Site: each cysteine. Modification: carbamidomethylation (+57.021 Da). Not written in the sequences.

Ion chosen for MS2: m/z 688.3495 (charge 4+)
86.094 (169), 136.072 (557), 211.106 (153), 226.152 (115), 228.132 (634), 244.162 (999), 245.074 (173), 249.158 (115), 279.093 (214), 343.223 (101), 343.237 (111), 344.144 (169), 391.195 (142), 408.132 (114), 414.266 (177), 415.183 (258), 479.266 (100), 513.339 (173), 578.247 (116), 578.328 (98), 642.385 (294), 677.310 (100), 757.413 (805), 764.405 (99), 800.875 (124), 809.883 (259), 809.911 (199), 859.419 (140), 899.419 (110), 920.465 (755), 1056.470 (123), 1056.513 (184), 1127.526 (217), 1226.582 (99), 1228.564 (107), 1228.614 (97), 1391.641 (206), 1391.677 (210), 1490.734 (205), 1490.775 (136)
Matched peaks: y2 +PK = 244.162 | y3 +V = 343.237 | y4 +A = 414.266 | y5 +V = 513.339 | y6 +E = 642.385 | y7 +D = 757.413 | y8 +Y = 920.465 | b2 +VQ = 228.132 | b3 +Y = 391.195 | b14 2+ = 809.883 | b15 2+ +V = 859.419 | y2-H2O = 226.152 | b2-NH3 = 211.106 | b14-H2O 2+ = 800.875 | DE internal = 245.074 | YD internal = 279.093 | DEV internal = 344.144 | imm. L/I = 86.094 | imm. Y = 136.072
Match: VQYTAYEEGVHLVEVLYDEVAVPK
Estimated confidence: 0.90
Monoisotopic mass: 2749.3851 Da; Intensity explained: 67%; Backbone bonds with an ion: 11 of 23; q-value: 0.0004; Protein match: Filamin-C (FLNC, Q14315); Protein positions: 1314-1337; Taxon: Homo sapiens; Measured neutral mass: 2749.369 Da

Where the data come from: Material from Homo sapiens was analysed. Digested with trypsin. Spectra from TripleTOF 5600.